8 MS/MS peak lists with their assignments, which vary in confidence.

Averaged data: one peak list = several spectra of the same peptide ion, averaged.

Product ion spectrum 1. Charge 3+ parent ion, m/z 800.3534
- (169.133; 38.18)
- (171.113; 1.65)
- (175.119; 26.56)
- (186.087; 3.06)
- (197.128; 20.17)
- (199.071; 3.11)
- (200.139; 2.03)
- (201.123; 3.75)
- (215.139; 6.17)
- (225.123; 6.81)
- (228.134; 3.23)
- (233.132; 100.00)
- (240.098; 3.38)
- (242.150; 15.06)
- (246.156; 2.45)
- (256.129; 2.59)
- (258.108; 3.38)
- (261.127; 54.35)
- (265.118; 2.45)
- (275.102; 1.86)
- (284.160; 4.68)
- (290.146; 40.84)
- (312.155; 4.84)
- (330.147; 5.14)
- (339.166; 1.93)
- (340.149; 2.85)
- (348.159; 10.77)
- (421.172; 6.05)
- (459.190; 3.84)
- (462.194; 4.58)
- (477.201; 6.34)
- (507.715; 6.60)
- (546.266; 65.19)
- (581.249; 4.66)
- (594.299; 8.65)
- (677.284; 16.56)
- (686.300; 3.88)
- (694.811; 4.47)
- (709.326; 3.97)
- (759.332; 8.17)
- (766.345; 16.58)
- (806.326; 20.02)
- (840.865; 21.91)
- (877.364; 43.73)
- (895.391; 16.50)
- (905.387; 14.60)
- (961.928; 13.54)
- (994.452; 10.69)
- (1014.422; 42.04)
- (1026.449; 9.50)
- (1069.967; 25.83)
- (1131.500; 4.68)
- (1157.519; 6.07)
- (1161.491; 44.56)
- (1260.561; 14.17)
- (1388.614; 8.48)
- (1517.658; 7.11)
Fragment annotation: 175.119: y1 +R, 290.146: y2 +D, 462.194: y4 +GD, 677.284: y6 +SQ, 806.326: y7 +E, 877.364: y8 +A, 1014.422: y9 +H, 507.715: y9++, 1161.491: y10 +F, 581.249: y10++, 1260.561: y11 +V, 1388.614: y12 +Q, 694.811: y12++, 1517.658: y13 +E, 759.332: y13++, 840.865: y14++ +Y, 961.928: y16++ +LE, 1026.449: y17++ +E, 1069.967: y18++ +S, 261.127: b2 +M(ox)L, 348.159: b3 +S, 477.201: b4 +E, 686.300: y12-NH3++, 197.128: b2-CH4SO, 284.160: b3-CH4SO, 330.147: b3-H2O, 459.190: b4-H2O, 233.132: a2, 186.087: int(QG), 200.139: int(QV-CO), 201.123: int(LS), 228.134: int(QV), 240.098: int(EQ-H2O), 258.108: int(EQ), 421.172: int(YEQ)
Candidate: M(ox)LSELEYEQVFHAESQGDDR, probability 99%
Backbone bonds with an ion: 15 of 19 | Residues whose order the peaks leave open: M1-L2, L5-E6, S15-Q16, G17-D18

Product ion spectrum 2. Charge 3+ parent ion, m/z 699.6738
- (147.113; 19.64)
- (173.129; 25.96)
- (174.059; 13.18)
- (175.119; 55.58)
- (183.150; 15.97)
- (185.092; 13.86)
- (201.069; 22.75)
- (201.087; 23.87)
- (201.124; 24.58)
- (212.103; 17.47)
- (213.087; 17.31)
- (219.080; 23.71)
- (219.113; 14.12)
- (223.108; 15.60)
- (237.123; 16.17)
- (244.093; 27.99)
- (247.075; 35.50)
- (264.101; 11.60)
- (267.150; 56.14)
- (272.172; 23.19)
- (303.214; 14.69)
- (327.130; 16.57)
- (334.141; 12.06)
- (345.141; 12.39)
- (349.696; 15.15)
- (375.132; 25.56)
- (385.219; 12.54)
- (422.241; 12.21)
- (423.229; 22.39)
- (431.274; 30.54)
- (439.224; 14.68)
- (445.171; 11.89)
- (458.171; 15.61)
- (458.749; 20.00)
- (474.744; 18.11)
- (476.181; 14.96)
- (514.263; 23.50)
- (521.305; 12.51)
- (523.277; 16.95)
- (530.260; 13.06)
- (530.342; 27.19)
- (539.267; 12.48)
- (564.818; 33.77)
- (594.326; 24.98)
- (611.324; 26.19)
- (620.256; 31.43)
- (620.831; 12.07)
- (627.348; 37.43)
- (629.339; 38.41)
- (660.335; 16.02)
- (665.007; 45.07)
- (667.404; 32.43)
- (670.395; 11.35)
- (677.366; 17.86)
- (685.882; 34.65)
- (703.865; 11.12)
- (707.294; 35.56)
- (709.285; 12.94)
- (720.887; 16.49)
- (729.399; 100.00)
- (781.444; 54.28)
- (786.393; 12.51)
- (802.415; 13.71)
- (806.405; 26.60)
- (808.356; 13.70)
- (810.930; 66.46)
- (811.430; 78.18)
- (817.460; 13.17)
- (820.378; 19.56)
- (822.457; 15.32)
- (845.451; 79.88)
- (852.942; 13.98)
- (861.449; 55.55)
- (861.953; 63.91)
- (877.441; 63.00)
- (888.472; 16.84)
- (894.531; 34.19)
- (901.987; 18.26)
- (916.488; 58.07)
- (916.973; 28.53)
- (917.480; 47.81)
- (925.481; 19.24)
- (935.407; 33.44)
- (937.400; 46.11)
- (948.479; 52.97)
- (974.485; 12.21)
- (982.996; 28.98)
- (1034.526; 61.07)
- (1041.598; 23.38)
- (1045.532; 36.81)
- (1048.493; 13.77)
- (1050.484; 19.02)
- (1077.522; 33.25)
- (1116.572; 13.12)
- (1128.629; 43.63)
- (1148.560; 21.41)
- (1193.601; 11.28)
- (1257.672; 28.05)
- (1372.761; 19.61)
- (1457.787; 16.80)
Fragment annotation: 175.119: y1 +R, 303.214: y2 +K, 431.274: y3 +Q, 530.342: y4 +V, 667.404: y5 +H, 781.444: y6 +N, 894.531: y7 +L, 1041.598: y8 +F, 521.305: y8++, 1128.629: y9 +S, 564.818: y9++, 1257.672: y10 +E, 629.339: y10++, 685.882: y11++ +L, 1457.787: y12 +S, 729.399: y12++, 810.930: y13++ +Y, 861.449: y14++ +T, 247.075: b2 +MD, 620.831: y10-NH3++, 677.366: y11-NH3++, 720.887: y12-NH3++, 802.415: y13-NH3++, 852.942: y14-NH3++, 916.973: y15-H2O++, 974.485: y16-H2O++, 219.080: a2, 811.430: y13++ isotope, 861.953: y14++ isotope, 917.480: y15-H2O++ isotope
Candidate: MDQ(deam)TYSLESFLNHVQKR, probability 99%
Backbone bonds with an ion: 15 of 16 | Residues whose order the peaks leave open: M1-D2

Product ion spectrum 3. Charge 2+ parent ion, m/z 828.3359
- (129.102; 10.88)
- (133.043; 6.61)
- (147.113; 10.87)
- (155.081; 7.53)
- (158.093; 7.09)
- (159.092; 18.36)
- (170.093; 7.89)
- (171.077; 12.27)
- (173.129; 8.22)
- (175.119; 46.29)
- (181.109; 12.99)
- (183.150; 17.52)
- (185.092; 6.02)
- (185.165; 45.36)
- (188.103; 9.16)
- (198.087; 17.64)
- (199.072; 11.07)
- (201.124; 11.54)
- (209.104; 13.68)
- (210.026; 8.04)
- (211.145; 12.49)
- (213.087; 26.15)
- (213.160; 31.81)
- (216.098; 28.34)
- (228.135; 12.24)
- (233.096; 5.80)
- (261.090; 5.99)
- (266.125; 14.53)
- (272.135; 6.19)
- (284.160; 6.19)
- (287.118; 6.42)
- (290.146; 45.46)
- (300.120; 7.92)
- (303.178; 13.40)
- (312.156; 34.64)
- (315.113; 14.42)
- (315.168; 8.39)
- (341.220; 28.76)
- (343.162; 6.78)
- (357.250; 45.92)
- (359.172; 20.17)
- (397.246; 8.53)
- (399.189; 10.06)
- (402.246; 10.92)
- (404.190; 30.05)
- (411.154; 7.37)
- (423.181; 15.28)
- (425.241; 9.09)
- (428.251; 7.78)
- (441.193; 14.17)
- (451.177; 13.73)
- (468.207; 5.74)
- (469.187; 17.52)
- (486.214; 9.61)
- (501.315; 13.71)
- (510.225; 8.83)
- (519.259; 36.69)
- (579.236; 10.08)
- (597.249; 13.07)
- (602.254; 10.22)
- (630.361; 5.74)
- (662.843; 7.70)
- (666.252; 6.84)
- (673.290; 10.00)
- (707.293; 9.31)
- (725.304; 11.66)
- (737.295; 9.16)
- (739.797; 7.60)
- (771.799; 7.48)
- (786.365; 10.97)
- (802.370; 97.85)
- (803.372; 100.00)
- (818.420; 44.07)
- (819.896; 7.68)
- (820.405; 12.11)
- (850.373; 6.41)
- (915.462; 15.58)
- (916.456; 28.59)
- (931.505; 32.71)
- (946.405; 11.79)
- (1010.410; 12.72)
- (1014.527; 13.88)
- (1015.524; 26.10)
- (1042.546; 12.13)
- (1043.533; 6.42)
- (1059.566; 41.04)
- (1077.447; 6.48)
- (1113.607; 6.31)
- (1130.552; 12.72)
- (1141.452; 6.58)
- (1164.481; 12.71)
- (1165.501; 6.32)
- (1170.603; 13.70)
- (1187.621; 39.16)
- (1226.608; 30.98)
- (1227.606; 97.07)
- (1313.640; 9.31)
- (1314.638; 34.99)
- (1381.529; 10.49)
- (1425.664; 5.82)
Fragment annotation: 175.119: y1 +R, 290.146: y2 +D, 666.252: y5 +M(ox)NN(deam), 737.295: y6 +A, 850.373: y7 +L, 1010.410: y8 +C(cam), 1141.452: y9 +M, 771.799: y13++, 211.145: b2 +LP, 158.093: y1-NH3, 272.135: y2-H2O, 602.254: y5-CH4SO, 673.290: y6-CH4SO, 786.365: y7-CH4SO, 946.405: y8-CH4SO, 1077.447: y9-CH4SO, 1164.481: y10-CH4SO, 1381.529: y12-CH4SO, 739.797: y13-CH4SO++, 183.150: a2, 133.043: imm(C(cam)), 1165.501: y10-CH4SO isotope
Candidate: LPGC(cam)SMC(cam)LAM(ox)NN(deam)DR, probability 50%; or LPGC(cam)SMC(cam)LAM(ox)N(deam)NDR, probability 40%
The fragments leave the site open.

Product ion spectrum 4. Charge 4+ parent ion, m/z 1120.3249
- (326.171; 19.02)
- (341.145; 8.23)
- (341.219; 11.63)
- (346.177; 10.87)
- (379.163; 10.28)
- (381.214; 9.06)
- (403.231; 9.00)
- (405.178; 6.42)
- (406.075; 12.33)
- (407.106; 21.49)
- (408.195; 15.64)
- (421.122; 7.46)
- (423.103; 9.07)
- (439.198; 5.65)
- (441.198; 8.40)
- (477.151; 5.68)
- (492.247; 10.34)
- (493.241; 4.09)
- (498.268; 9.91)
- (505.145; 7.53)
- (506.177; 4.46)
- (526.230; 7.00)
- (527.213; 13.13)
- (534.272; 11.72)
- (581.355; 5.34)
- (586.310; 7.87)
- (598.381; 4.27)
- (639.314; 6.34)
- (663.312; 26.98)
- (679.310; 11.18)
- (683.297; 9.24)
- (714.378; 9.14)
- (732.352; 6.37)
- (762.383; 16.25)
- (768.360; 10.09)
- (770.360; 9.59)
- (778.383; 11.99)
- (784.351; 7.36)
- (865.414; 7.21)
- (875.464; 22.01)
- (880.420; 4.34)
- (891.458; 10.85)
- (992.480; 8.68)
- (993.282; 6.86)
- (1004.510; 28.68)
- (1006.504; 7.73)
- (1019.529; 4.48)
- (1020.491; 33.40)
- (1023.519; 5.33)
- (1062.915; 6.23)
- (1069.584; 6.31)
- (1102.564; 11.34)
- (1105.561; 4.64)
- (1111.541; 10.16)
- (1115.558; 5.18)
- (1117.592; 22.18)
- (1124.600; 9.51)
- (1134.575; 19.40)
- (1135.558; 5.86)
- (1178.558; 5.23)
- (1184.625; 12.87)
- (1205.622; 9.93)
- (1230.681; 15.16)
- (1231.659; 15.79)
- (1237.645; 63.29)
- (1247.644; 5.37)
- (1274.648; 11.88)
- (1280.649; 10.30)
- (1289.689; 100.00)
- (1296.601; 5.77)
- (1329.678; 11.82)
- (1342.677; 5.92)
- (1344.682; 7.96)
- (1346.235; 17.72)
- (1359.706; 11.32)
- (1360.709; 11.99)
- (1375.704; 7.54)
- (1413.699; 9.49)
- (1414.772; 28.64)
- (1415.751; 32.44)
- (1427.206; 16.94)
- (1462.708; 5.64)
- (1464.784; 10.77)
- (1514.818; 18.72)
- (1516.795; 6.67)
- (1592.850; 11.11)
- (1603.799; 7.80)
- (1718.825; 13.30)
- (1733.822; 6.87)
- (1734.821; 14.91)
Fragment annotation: 598.381: y5, 1184.625: y20++, 1289.689: y22++ +PL, 1346.235: y23++ +I, 1414.772: y24++ +H, 1514.818: y26++ +TV, 1592.850: y28++ +GV, 1237.645: y34+++, 1280.649: y35+++ +E, 1329.678: y36+++ +F, 492.247: b4, 639.314: b5 +F, 768.360: b6 +E, 865.414: b7 +P, 1274.648: b24++, 581.355: y5-NH3, 714.378: y12-H2O++, 346.177: b3-H2O, 1718.825: b32-NH3++, 341.145: int(PGAD), 341.219: int(LLN), 379.163: int(SYQ), 405.178: int(QFE), 439.198: int(YQF), 526.230: int(SYQF), 527.213: int(PGADAD)
Candidate: LSYQFEPGADADGVTVHIPLPLLNQVEESGFEWQIPGLRR, probability 90%
Backbone bonds with an ion: 12 of 39 | Residues whose order the peaks leave open: L1-Q4, G8-D12, G13-V14, T15-V16, P19-L20, P21-N24, Q25-I35, P36-R40

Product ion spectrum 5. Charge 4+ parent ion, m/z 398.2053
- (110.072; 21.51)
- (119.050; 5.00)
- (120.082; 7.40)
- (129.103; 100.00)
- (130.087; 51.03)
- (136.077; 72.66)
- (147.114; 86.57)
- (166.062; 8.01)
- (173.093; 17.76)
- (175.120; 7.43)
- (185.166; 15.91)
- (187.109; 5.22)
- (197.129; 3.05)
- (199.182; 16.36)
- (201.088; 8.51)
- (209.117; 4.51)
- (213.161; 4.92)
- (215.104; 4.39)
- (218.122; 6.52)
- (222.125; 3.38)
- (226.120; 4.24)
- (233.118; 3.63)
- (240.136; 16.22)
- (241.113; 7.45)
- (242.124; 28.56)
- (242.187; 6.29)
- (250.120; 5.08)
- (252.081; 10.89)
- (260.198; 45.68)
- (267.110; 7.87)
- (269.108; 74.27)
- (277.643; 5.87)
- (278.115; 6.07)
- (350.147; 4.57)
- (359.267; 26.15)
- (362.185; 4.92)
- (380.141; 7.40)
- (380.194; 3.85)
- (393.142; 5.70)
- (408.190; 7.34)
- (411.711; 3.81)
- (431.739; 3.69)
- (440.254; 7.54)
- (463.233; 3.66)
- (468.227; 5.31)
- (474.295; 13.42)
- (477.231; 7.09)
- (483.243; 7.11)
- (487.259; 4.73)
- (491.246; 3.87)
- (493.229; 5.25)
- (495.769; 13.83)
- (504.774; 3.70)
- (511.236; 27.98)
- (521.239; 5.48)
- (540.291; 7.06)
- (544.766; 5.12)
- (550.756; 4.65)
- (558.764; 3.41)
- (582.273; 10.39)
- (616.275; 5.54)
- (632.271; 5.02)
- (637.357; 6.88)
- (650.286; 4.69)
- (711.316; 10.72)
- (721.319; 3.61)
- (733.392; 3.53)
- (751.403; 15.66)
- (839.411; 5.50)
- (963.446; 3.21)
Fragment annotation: 147.114: y1 +K, 260.198: y2 +I, 359.267: y3 +V, 474.295: y4 +D, 637.357: y5 +Y, 751.403: y6 +N, 440.254: y7++ +K, 504.774: y8++ +E, 540.291: y9++ +A, 269.108: b2 +MH, 511.236: b4 +EL, 582.273: b5 +A, 711.316: b6 +E, 839.411: b7 +K, 477.231: b8++ +N, 558.764: b9++ +Y, 616.275: b10++ +D, 129.103: y1-H2O, 130.087: y1-NH3, 242.187: y2-H2O, 733.392: y6-H2O, 431.739: y7-NH3++, 495.769: y8-H2O++, 380.141: b3-H2O, 493.229: b4-H2O, 468.227: b8-H2O++, 241.113: a2, 483.243: a4, 173.093: int(AE-CO), 185.166: int(VI-CO), 187.109: int(DV-CO), 201.088: int(AE), 213.161: int(VI), 215.104: int(DV), 250.120: int(NY-CO), 267.110: int(HE), 278.115: int(NY), 362.185: int(HEL-H2O), 380.194: int(HEL), 393.142: int(NYD), 491.246: int(YDVI), 521.239: int(KNYD), 110.072: imm(H), 136.077: imm(Y)
Candidate: MHELAEKNYDVIK, probability 99%
Backbone bonds with an ion: 10 of 12 | Residues whose order the peaks leave open: M1-H2, E3-L4

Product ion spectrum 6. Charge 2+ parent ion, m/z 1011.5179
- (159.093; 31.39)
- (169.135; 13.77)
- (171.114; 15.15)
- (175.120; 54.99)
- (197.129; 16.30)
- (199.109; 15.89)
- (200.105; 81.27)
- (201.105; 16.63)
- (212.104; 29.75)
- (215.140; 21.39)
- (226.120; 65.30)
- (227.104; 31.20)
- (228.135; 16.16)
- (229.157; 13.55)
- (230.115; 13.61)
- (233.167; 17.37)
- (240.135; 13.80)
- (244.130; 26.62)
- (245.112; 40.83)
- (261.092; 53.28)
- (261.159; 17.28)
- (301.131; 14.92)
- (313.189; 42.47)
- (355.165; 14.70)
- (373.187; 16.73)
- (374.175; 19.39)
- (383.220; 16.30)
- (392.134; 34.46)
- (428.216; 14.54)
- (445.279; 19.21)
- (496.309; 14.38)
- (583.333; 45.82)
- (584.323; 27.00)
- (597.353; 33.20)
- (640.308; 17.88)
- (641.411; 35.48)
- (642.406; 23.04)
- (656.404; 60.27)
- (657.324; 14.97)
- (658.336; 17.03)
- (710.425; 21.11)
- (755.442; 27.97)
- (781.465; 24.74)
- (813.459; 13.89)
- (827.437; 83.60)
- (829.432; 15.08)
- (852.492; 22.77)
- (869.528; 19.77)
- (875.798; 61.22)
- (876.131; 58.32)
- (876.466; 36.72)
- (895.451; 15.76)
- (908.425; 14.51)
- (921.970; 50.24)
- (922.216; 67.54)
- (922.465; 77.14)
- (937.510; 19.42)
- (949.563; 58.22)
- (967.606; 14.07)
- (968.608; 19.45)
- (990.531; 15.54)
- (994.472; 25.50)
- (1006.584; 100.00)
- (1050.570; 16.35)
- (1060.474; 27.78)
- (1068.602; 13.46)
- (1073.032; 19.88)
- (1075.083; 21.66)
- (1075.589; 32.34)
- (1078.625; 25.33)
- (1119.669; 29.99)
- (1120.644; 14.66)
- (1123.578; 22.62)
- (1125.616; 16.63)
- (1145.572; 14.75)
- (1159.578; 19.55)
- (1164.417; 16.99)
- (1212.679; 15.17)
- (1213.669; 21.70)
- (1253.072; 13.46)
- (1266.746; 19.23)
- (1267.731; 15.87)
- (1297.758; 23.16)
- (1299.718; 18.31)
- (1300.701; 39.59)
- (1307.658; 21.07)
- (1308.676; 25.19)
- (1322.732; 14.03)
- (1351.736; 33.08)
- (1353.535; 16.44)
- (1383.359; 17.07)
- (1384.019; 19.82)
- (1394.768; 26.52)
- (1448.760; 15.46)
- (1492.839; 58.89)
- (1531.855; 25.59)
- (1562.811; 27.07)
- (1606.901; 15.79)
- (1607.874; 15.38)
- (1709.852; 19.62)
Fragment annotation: 445.279: y4, 641.411: y6 +PV, 869.528: y8 +LN(deam), 968.608: y9 +V, 1297.758: y12 +SEL, 1531.855: y14 +SF, 261.092: b2 +ME, 392.134: b3 +M, 229.157: y2-NH3, 852.492: y8-NH3, 597.353: y11-NH3++, 937.510: y17-NH3++, 642.406: y6 isotope
Candidate: MEMVSFSELVLN(deam)PVAQVK, probability 90%
Backbone bonds with an ion: 8 of 17 | Residues whose order the peaks leave open: M1-E2, S5-F6, S7-L9, L11-N12, P13-V14, A15-K18

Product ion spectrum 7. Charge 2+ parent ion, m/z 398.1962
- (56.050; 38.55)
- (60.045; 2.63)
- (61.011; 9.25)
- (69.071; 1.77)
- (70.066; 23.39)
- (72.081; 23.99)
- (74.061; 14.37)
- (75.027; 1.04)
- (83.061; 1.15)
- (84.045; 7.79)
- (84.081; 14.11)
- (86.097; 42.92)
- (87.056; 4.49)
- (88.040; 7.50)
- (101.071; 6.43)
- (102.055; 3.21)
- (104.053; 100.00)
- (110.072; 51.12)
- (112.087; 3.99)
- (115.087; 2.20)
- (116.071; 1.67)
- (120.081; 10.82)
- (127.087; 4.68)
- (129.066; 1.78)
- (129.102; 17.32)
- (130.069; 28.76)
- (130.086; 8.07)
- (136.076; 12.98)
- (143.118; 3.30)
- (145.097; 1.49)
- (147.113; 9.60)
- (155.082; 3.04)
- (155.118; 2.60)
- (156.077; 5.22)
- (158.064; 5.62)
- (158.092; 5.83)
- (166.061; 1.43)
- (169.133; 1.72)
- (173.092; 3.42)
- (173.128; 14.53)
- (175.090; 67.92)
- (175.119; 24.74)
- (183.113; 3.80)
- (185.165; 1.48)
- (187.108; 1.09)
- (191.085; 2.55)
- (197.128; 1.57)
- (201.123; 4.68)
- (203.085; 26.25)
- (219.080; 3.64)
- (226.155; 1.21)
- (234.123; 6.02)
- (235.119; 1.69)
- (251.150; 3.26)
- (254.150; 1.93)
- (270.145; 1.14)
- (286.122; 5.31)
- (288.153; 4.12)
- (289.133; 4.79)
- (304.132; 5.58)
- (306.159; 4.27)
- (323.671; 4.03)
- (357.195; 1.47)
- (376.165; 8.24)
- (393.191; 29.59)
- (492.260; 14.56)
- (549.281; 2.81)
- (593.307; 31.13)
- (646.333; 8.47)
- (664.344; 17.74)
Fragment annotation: 175.119: y1 +R, 306.159: y2 +M, 393.191: y3 +S, 492.260: y4 +V, 593.307: y5 +T, 664.344: y6 +A, 203.085: b2 +MA, 304.132: b3 +T, 158.092: y1-NH3, 289.133: y2-NH3, 376.165: y3-NH3, 288.153: y5-H2O++, 646.333: y6-H2O, 323.671: y6-H2O++, 286.122: b3-H2O, 175.090: a2, 145.097: int(AT-CO), 155.082: int(AT-H2O), 173.092: int(AT), 173.128: int(TV-CO), 183.113: int(TV-H2O), 187.108: int(VS), 191.085: int(SM-CO), 201.123: int(TV), 219.080: int(SM), 60.045: imm(S), 72.081: imm(V), 74.061: imm(T), 104.053: imm(M), 112.087: imm(R-NH3)
Candidate: MATVSMR, probability 99%
Backbone bonds with an ion: 6 of 6 | Residues whose order the peaks leave open: none

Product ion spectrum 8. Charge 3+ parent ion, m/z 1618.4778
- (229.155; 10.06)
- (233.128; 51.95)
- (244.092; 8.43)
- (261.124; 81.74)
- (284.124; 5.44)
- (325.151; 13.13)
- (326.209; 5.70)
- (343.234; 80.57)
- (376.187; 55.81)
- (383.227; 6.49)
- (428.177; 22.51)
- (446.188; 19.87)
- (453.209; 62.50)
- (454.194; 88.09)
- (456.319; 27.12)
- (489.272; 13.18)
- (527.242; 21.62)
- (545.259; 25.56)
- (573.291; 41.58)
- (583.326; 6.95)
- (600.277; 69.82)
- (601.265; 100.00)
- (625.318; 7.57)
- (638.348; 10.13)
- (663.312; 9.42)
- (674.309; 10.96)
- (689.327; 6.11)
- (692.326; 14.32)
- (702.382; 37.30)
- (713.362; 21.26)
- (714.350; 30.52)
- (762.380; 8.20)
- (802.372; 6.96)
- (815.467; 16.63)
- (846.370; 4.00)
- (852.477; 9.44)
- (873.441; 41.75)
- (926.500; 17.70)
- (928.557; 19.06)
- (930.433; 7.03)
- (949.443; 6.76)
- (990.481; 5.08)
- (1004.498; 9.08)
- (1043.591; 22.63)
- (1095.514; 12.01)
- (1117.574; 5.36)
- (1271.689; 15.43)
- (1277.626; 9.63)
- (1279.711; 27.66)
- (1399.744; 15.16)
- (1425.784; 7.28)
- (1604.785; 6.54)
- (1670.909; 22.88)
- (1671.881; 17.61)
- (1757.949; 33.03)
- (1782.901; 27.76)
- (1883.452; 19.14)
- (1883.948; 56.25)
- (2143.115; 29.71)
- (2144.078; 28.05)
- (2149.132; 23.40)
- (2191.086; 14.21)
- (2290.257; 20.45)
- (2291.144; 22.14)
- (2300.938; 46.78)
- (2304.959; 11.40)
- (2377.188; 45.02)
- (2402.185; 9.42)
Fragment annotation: 343.234: y3 +PVK, 456.319: y4 +I, 702.382: y6 +MD, 815.467: y7 +I, 928.557: y8 +L, 1043.591: y9 +D, 1271.689: y11 +DI, 1399.744: y12 +Q, 1670.909: y15 +GTL, 1757.949: y16 +S, 2143.115: y21, 229.155: y2-NH3, 326.209: y3-NH3, 2144.078: b21-NH3, 2291.144: b22-NH3, 1782.901: b35-H2O++, 2191.086: b42-NH3++
Candidate: LWAEALSEQKSTSGKSATDAVFQQFGGGDVSGTLQDIDLIMDIPVK, probability 60%; or other, probability 40%

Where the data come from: The sample under study is from Escherichia coli. The fragmentation method was HCD.